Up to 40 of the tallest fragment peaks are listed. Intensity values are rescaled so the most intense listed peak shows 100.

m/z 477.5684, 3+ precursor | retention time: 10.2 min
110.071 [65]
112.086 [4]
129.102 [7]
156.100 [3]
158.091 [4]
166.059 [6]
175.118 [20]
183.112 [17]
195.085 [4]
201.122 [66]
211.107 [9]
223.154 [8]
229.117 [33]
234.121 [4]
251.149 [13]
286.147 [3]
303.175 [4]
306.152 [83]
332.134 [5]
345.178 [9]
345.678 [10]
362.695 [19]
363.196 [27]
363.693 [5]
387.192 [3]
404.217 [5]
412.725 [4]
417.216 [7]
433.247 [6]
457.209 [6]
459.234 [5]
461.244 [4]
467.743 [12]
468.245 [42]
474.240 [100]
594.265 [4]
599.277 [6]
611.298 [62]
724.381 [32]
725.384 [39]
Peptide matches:
1. RETPDENGKTQR: 99%
Calculated monoisotopic mass: 1429.6910 Da; Precursor error: -5.3 ppm; Backbone bonds with an ion: 7 of 11; From protein: Lysine-specific demethylase 9 (RSBN1, Q5VWQ0); Residues: 234-245; Taxon: Homo sapiens; Precursor neutral mass: 1429.683 Da; Order not shown by the fragments: R1-E2, E6-K9
Interpreted peaks: 112.086 is imm(R-NH3) | 158.091 is y1-NH3 | 175.118 is y1 | 286.147 is b2 | 303.175 is y2 | 387.192 is b3 | 404.217 is y3 | 474.240 is y8^2 | 599.277 is b5

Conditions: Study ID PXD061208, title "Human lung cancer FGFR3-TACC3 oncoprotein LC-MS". Organism(s): Homo sapiens. Conditions of this sample: strain: A549; material: cell lysate immunoprecipitate; genotype: FGFR3 overexpression; extract: anti-FLAG immunoprecipitation. Digest: trypsin. Recorded with HCD fragmentation (instrument: Orbitrap Exploris 480).